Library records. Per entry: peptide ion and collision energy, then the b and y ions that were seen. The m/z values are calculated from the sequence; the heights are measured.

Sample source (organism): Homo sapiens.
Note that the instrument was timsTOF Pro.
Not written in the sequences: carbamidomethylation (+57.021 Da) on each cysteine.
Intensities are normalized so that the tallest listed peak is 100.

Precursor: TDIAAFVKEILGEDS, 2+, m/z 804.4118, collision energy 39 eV
221.077 [82] = y2
330.166 [53] = b3
350.119 [32] = y3
401.203 [38] = b4
407.141 [100] = y4
472.240 [48] = b5
520.225 [38] = y5
619.309 [37] = b6
718.377 [21] = b7
762.352 [35] = y7
846.472 [27] = b8
890.447 [39] = y8
975.515 [29] = b9
989.515 [19] = y9
1088.599 [30] = b10
1136.583 [33] = y10
1201.683 [34] = b11
1207.620 [28] = y11
1278.658 [13] = y12

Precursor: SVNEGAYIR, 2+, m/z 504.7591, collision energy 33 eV
430.193 [17] = b4
451.266 [57] = y3
522.303 [61] = y4
579.325 [100] = y5
822.410 [92] = y7
834.399 [52] = b8

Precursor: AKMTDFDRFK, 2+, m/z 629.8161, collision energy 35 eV
450.282 [64] = y3
712.378 [18] = y5
809.350 [59] = b7
827.405 [15] = y6
928.452 [100] = y7
1059.493 [37] = y8

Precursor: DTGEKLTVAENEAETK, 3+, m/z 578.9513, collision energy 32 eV
377.203 [49] = y3
531.241 [84] = b5
577.283 [32] = y5
644.325 [61] = b6
691.326 [100] = y6
745.373 [57] = b7
820.368 [71] = y7
844.441 [89] = b8
891.405 [62] = y8
915.478 [75] = b9
1044.521 [92] = b10
1091.521 [49] = y10

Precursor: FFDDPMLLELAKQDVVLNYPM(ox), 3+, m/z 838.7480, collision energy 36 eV
263.106 [74] = y2
410.171 [17] = b3
426.169 [73] = y3
525.198 [97] = b4
540.212 [55] = y4
753.291 [43] = b6
774.892 [100] = b13 2+
866.375 [55] = b7
881.940 [57] = b15 2+
931.474 [61] = b16 2+
966.460 [77] = y8
979.459 [91] = b8
988.016 [64] = b17 2+
995.523 [61] = y17 2+
1126.569 [71] = b19 2+
1221.586 [48] = b10
1293.651 [22] = y11